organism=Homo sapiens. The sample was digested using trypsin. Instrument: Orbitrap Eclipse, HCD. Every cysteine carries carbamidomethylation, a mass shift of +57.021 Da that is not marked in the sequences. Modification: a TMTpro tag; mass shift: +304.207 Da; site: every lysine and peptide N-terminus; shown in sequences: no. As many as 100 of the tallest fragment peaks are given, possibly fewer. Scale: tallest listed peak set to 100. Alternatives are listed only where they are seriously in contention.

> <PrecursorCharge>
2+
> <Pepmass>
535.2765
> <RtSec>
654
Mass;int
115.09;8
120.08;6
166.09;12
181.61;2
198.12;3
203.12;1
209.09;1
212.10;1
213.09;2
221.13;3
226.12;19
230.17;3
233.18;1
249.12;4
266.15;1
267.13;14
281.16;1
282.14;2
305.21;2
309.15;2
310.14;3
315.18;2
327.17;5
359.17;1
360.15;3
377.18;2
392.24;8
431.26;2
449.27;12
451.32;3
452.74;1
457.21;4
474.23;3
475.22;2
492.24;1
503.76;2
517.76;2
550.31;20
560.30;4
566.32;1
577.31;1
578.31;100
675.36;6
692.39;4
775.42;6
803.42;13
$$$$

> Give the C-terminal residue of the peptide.
The residue is phenylalanine (F).

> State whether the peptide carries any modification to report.
The answer is no.

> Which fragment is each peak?
* 120.08 = immonium F
* 166.09 = y1
* 198.12 = int(PQ-CO)
* 226.12 = int(PQ)
* 249.12 = y2-H2O
* 267.13 = y2
* 305.21 = tag ion
* 309.15 = int(PQT-H2O)
* 327.17 = int(PQT)
* 377.18 = y3-H2O
* 392.24 = b1
* 431.26 = b2-H2O
* 449.27 = b2
* 474.23 = y4-H2O
* 475.22 = y4-NH3
* 492.24 = y4
* 550.31 = a3
* 560.30 = b3-H2O
* 578.31 = b3
* 675.36 = b4
* 775.42 = a5
* 803.42 = b5

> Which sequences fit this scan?
SGEPQTF
Confidence: 99%
Other possibilities: none in contention

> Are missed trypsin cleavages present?
None present.

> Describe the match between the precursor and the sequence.
Referenced to the computed m/z of 535.2779, the error is -2.6 ppm.

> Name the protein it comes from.
Integrin beta-1 (ITGB1, P05556), residues 125 to 131.